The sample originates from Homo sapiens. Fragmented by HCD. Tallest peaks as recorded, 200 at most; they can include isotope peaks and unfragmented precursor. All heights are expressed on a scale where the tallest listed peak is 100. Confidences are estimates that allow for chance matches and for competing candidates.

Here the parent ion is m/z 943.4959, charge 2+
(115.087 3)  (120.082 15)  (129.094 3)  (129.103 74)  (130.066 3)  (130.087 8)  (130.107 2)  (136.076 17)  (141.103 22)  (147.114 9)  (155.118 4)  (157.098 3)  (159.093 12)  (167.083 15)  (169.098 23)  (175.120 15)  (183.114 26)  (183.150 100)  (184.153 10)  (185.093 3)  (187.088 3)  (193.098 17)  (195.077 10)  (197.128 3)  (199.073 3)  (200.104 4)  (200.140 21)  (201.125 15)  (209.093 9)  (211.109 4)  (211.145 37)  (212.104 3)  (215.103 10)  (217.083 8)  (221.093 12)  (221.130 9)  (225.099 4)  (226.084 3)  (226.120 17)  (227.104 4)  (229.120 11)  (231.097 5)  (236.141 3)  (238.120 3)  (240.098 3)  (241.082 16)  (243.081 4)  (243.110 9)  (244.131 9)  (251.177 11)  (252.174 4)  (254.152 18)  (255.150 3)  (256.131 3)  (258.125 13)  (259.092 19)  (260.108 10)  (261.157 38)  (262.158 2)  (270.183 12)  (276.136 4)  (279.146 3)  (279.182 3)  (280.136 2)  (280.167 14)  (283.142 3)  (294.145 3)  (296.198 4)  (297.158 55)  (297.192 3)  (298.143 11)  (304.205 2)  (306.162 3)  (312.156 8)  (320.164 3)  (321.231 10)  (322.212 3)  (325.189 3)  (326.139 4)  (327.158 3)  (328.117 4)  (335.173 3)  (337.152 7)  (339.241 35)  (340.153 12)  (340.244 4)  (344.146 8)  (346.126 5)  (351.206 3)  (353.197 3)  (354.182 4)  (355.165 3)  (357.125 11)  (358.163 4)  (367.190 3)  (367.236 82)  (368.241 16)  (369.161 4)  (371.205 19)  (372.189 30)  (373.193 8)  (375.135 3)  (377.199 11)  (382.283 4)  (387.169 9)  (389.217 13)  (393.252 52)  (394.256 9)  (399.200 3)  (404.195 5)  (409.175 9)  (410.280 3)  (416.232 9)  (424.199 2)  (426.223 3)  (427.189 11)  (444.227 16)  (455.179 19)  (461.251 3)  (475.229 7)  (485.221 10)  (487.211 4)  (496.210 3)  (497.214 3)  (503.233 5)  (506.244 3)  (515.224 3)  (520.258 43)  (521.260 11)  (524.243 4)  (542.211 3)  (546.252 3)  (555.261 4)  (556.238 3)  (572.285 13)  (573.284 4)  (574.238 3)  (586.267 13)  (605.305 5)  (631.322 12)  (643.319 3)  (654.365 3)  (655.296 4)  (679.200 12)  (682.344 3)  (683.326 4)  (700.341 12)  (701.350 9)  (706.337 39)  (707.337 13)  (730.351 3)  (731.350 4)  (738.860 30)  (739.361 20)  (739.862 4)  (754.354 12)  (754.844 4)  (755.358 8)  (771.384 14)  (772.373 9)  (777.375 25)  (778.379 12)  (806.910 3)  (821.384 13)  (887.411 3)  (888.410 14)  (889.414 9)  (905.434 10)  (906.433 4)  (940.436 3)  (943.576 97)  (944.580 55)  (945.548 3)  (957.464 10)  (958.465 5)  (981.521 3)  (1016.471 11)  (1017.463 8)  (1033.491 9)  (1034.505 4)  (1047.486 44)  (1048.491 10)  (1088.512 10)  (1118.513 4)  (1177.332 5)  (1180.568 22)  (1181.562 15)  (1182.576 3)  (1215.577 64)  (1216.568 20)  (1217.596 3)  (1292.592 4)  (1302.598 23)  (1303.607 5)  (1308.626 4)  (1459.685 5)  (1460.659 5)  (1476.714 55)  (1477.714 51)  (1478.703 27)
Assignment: AKPIPAQFQQAWMQNK (confidence 0.99)
Modifications: none
Elemental formula: C86H132N24O22S
Theoretical neutral mass: 1884.9669 Da
Mass error: +5.5 ppm
Explained intensity: 40%
Bond coverage: 13 of 15
Organism: Homo sapiens
Measured neutral mass: 1884.977 Da
Interpreted peaks:
120.082 → imm F
129.103 → y1-H2O+
130.087 → y1-NH3+
130.107 → y1-H2O+ iso1
147.114 → y1+
159.093 → imm W
183.114 → b2-NH3+
200.140 → b2+
244.131 → y2-NH3+
261.157 → y2+
262.158 → y2+ iso1
279.182 → b3-H2O+
280.167 → b3-NH3+
297.158 → PAQ internal
297.192 → b3+
339.241 → KPI internal
340.244 → KPI internal iso1
371.205 → y3-H2O+
372.189 → y3-NH3+
373.193 → y3-NH3+ iso1
382.283 → a4+
389.217 → y3+
393.252 → b4-NH3+
394.256 → b4-NH3+ iso1
404.195 → QFQ internal
410.280 → b4+
444.227 → PAQF internal
475.229 → AQFQ internal
503.233 → y4-NH3+
520.258 → y4+
521.260 → y4+ iso1
572.285 → PAQFQ internal
573.284 → PAQFQ internal iso1
654.365 → PIPAQF internal
700.341 → PAQFQQ internal
701.350 → PAQFQQ internal iso1
706.337 → y5+
707.337 → y5+ iso1
730.351 → y12-NH3++
738.860 → y12++
739.361 → y12++ iso1
739.862 → y12++ iso2
777.375 → y6+
778.379 → y6+ iso1
888.410 → y7-NH3+
889.414 → y7-NH3+ iso1
905.434 → y7+
906.433 → y7+ iso1
1016.471 → y8-NH3+
1033.491 → y8+
1180.568 → y9+
1181.562 → y9+ iso1
1182.576 → y9+ iso2
1308.626 → y10+
1459.685 → y12-NH3+
1476.714 → y12+
1477.714 → y12+ iso1